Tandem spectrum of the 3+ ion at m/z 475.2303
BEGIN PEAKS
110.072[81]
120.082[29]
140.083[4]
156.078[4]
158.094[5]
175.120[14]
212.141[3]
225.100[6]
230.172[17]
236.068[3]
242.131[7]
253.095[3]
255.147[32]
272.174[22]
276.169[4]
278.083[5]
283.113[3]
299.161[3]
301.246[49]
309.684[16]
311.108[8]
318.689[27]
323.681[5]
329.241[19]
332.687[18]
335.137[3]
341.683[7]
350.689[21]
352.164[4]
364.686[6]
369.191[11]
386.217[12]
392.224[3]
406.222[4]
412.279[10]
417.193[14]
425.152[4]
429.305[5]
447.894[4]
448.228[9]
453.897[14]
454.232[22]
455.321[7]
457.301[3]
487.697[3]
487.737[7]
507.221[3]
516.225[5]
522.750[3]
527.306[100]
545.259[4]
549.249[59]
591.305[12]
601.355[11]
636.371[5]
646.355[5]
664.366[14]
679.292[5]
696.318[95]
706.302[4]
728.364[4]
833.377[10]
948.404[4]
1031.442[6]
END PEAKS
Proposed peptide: (tmt)-VM(ox)DHFM(diox)NPR
Estimated probability: 90%
Lower-ranked matches: none close
Chemical formula: C57[13C]4H95N16[15N]O18S2; Precursor mass error: +7.3 ppm; Bonds covered: 8 of 8; Source protein: FeS cluster assembly scaffold protein NifU (Dhaf_3580, B8FQR0); Precursor neutral mass: 1422.669 Da; Stretches of unproven order: none
What each peak is:
110.072: Imm-H
120.082: Imm-F
158.094: y(1)-NH3
175.120: y(1)
225.100: int DH-CO
230.172: intact tag
253.095: int DH
255.147: y(2)-NH3
272.174: y(2)
278.083: int M(diox)N
283.113: int FM(diox)-CO
301.246: a(1)
311.108: int FM(diox)
329.241: b(1)
364.686: b(4)²⁺
369.191: y(3)-NH3
386.217: y(3)
412.279: b(2)-CH4SO
417.193: y(6)²⁺
425.152: int FM(diox)N
453.897: parent-CH4SO³⁺
454.232: parent-CH4SO³⁺ iso1
527.306: b(3)-CH4SO
549.249: y(4)
591.305: b(3)
664.366: b(4)-CH4SO
679.292: y(5)-NH3
696.318: y(5)
728.364: b(4)
833.377: y(6)
948.404: y(7)
1031.442: y(8)-CH4SO

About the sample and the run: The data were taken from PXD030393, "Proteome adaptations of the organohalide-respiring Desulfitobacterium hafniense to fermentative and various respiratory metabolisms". Sample species: Desulfitobacterium hafniense DCB-2. Conditions of this sample: strain: DCB-2; material: cells; extract: OFF-Gel peptide fraction; fraction: 10. Peptides were generated by digestion with trypsin. The measurements used Orbitrap Fusion Lumos as the mass spectrometer and HCD for fragmentation.